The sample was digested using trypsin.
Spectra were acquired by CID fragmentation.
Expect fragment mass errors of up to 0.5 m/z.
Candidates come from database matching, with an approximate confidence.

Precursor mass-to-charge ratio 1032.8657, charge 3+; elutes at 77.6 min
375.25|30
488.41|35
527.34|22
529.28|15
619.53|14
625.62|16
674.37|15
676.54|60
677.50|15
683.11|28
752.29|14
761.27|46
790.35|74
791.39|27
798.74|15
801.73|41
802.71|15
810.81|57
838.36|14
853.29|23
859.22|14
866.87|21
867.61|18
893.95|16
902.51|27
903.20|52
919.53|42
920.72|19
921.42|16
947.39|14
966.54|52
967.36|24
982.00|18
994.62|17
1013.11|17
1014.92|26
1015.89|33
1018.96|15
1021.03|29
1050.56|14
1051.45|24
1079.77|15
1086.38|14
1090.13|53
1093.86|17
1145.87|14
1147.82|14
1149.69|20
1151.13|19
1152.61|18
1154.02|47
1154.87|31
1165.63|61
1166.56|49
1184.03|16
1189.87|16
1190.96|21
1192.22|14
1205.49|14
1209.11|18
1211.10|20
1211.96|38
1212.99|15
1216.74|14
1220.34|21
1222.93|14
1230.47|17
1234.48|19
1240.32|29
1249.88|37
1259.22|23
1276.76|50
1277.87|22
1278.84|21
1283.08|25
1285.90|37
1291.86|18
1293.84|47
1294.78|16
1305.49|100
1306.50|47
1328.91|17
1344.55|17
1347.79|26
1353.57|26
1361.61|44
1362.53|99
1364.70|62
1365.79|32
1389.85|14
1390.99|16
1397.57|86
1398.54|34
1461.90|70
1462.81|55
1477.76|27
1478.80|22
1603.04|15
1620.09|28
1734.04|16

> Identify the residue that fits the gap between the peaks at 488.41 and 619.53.
Gap of 131.12 observed, consistent with residue mass 131.04 for methionine (M).

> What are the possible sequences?
EIGKVPLLNADQEIVLAQDMENGMLAER
Assignment confidence: 0.99
Alternatives: nothing close

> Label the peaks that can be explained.
y3 375.25; y4 488.41; y5 619.53; y6 676.54; y7 790.35; y8 919.53; y9 1050.56; y10 1165.63; y11 1293.84; y12 1364.70; y12^2+ 683.11; y13 1477.76; y23^2+ 1285.90; b5 527.34; b14^2+ 761.27; b15 1620.09; b15^2+ 810.81; b18^2+ 966.54; b21^2+ 1154.02; b22^2+ 1211.10; b24^2+ 1305.49; b25^2+ 1361.61; b26^2+ 1397.57; b27^2+ 1461.90; b13-18 1389.85; b15-18^2+ 801.73; y8-17 or b17^2+ 902.51; y6 13C 677.50; y7 13C 791.39; y8 13C 920.72; y10 13C 1166.56; y11 13C 1294.78; y12 13C 1365.79; y13 13C 1478.80

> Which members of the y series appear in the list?
y3, y4, y5, y6, y7, y8, y9, y10, y11, y12, y13 and y23.

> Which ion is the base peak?
The peak at m/z 1305.49 belongs to b24^2+, i.e. the first 24 residues (EIGKVPLLNADQEIVLAQDMENGM), charge 2+.